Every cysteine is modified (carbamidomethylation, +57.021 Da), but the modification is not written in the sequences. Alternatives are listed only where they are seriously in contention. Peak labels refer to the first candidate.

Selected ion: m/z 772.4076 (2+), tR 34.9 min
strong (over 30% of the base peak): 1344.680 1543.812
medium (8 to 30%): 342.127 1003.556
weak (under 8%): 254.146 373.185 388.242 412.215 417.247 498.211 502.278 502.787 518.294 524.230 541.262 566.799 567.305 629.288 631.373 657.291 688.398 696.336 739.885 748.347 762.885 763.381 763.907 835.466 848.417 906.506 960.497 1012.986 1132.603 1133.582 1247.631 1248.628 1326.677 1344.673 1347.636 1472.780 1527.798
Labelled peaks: 417.247 y(3), 518.294 y(4), 631.373 y(5), 688.398 y(6), 835.466 y(7), 906.506 y(8), 1003.556 y(9), 502.278 y(9)²⁺, 1132.603 y(10), 566.799 y(10)²⁺, 1247.631 y(11), 1344.680 y(12), 1472.780 y(13), 412.215 b(4), 541.262 b(5), 1326.677 y(12)-H2O, 524.230 b(5)-NH3, 763.907 parent-NH3²⁺, 1543.812 parent, 342.127 internal PDE, 373.185 internal PAFG, 657.291 internal PDEPAF, 567.305 y(10)²⁺ 13C, 1248.628 y(11) 13C
Proposed sequence: AKPDEPAFGLTLER
Assignment confidence: 99%
Mods: none; Formula: C69H110N18O22; Monoisotopic mass: 1542.8042 Da; Mass error: -2.3 ppm; Share of listed intensity explained: 89%; Source protein: DUF2939 domain-containing protein (CCNA_01828, A0A0H3C8W7); Precursor neutral mass: 1542.801 Da

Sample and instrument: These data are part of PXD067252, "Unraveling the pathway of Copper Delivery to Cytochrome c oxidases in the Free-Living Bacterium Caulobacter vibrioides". Origin (species): Caulobacter vibrioides NA1000. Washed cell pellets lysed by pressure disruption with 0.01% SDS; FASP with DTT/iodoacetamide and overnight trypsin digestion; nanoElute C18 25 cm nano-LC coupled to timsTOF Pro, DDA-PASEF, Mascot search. Sample details: strain: NA1000; material: whole cells. Digested with trypsin. Instrument used: timsTOF Pro.